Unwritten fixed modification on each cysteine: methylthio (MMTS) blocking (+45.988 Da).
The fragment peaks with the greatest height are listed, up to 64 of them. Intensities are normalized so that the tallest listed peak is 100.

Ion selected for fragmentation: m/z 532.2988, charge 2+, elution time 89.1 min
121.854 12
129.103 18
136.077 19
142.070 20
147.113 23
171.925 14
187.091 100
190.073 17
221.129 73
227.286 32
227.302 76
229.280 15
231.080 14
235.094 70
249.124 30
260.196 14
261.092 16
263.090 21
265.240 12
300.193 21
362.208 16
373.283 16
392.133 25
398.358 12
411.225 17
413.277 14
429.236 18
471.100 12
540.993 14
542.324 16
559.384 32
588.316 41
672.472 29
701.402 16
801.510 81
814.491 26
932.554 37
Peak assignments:
y1 +K: 147.113
y2 +L: 260.196
y3 +L: 373.283
y5 +SV: 559.384
y6 +I: 672.472
y7 +E: 801.510
y8 +M: 932.554
b2 +MM: 263.090
b3 +E: 392.133
y1-H2O: 129.103
a2: 235.094
int(ISV): 300.193
int(ISVL): 413.277
int(EISV): 429.236
Putative peptide: MMEISVLLK
Match confidence: confident, 99%
Alternatives: none close
Modified residues: none
Precursor mass error: +1.2 ppm
Neutral mass: 1062.583 Da
Order not shown by the fragments: S5-V6

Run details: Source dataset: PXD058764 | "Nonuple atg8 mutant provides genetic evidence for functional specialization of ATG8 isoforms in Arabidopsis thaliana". Sample species: Arabidopsis thaliana. Sample details: strain: Col-0; material: seedlings, 7-day-old; extract: streptavidin pull-down of biotinylated proteins, on-bead trypsin digest. Enzymatic digestion was performed using trypsin. The instrument in this experiment was Orbitrap Exploris 480; ions were fragmented by HCD.